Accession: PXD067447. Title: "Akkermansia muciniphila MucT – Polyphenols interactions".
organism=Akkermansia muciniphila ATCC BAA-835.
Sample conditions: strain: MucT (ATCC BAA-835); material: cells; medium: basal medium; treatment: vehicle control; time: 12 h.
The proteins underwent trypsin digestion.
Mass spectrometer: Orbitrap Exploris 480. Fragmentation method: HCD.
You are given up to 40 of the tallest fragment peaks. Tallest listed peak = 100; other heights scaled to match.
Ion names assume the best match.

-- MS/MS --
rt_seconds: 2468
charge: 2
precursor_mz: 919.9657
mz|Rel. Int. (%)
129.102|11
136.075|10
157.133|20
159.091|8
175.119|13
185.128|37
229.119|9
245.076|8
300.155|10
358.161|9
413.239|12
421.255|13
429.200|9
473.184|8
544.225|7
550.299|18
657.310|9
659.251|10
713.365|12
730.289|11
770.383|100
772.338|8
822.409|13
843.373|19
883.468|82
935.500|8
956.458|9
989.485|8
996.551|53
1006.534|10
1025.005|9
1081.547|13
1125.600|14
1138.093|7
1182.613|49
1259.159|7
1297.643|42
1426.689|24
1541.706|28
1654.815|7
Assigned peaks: y6 at 770.383; y7 at 883.468; y8 at 996.551; y10 at 1182.613; y11 at 1297.643; b2 at 185.128; y13 at 1541.706; y12 at 1426.689; a2 at 157.133; b8 at 843.373; y4 at 550.299; y9 at 1125.600; y3 at 421.255; y1 at 175.119; b4 at 413.239; y5 at 713.365; immonium Y at 136.075; internal ALD at 300.155; b9 at 956.458; internal LD at 229.119; internal ALDE at 429.200; internal LDE at 358.161; b6 at 657.310; internal DE at 245.076
Matches:
#1 LALDEDGEIIGYEFVR, 99%
Molecular formula: C83H127N19O28; Calculated mass: 1837.9098 Da; Error: +3.8 ppm; Cleavages seen: 13 of 15; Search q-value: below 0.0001; Protein match: NIF system FeS cluster assembly NifU N-terminal domain-containing protein (Amuc_1902, B2UNK0); Protein positions: 175-190; Taxon: Akkermansia muciniphila